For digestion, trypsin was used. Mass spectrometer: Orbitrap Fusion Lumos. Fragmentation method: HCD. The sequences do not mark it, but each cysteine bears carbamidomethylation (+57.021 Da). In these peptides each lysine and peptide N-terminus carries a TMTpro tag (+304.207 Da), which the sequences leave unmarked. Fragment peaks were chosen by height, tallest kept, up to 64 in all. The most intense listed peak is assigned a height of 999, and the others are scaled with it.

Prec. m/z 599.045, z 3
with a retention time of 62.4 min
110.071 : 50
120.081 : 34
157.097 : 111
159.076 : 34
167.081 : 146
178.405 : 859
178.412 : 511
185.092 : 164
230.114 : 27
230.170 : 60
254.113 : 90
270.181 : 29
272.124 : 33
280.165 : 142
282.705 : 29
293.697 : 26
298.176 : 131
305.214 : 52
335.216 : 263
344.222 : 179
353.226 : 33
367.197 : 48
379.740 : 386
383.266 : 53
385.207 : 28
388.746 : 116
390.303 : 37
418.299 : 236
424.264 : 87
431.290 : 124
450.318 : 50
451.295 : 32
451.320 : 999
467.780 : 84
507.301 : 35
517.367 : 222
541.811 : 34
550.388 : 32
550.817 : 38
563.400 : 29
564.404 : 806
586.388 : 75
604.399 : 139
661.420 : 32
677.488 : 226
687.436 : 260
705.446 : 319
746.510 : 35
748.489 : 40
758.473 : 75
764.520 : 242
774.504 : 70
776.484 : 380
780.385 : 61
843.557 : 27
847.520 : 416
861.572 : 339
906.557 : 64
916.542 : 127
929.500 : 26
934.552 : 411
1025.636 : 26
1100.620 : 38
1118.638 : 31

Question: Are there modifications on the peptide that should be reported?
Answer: Negative.

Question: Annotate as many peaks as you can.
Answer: 157.097 int(SP-CO); 159.076 int(AS); 167.081 int(SP-H2O); 185.092 int(SP); 230.114 int(AAS); 254.113 int(SPS-H2O); 272.124 int(SPS); 280.165 int(PSL-H2O); 282.705 y2(2+); 298.176 int(PSL); 305.214 intact tag; 385.207 int(SPSL); 390.303 a1; 418.299 b1; 431.290 y5(2+); 451.320 y1; 517.367 b2; 564.404 y2; 586.388 b3-H2O; 604.399 b3; 677.488 y3; 687.436 b4-H2O; 705.446 b4; 746.510 y4-H2O; 748.489 a5; 758.473 b5-H2O; 764.520 y4; 776.484 b5; 843.557 y5-H2O; 847.520 b6; 861.572 y5; 906.557 a7; 916.542 b7-H2O; 934.552 b7; 1100.620 b9-H2O; 1118.638 b9

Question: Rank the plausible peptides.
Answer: LVSTAASPSLIK
Match confidence: very strong, 99%

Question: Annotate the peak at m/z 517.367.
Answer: m/z 517.367 = b2; the first 2 residues (LV), charge 1+.

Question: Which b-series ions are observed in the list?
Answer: b1, b2, b3, b4, b5, b6, b7 and b9.

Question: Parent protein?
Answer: Lamina-associated polypeptide 2, isoform alpha (TMPO, P42166), residues 304 to 315.